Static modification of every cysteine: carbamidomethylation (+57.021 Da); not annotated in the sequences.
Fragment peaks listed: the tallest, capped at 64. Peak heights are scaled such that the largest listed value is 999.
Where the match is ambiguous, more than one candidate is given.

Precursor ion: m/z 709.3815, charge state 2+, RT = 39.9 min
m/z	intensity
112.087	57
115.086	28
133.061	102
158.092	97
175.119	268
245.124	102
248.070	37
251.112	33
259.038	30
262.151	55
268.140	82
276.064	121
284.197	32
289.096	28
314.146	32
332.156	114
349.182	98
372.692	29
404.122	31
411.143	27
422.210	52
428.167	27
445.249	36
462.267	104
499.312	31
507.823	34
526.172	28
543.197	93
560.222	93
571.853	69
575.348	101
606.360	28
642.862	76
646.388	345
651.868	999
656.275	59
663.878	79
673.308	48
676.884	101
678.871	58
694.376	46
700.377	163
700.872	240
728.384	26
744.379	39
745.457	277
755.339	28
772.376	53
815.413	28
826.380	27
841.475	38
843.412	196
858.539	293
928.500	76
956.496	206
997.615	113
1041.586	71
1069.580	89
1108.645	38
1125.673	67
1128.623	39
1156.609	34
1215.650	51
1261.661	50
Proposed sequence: DCQRLVALLSSR, 99%
Modified residues: only the fixed ones | Chemical formula: C58H104N20O19S | Calculated mass: 1416.7507 Da | Intensity explained: 84% | Backbone bonds with an ion: 11 of 11
Fragment assignments:
112.087 Imm-R-NH3
158.092 y_1-NH3
175.119 y_1
245.124 y_2-NH3
248.070 a_2
262.151 y_2
276.064 b_2
284.197 internal-LVA
289.096 internal-CQ
332.156 y_3-NH3
349.182 y_3
404.122 b_3
422.210 b_7^2
462.267 y_4
499.312 y_9-NH3^2
507.823 y_9^2
543.197 b_4-NH3
560.222 b_4
571.853 y_10^2
575.348 y_5
642.862 y_11-H2O^2
646.388 y_6
651.868 y_11^2
656.275 b_5-NH3
673.308 b_5
700.377 parent-H2O^2
700.872 parent-NH3^2
744.379 a_6
745.457 y_7
772.376 b_6
815.413 a_7
826.380 b_7-NH3
843.412 b_7
858.539 y_8
928.500 a_8
956.496 b_8
997.615 y_9-NH3
1041.586 a_9
1069.580 b_9
1125.673 y_10-NH3
1128.623 a_10
1156.609 b_10

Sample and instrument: Sample conditions: run type: standard. MS2 fragmentation method: HCD. Material: synthetic peptides.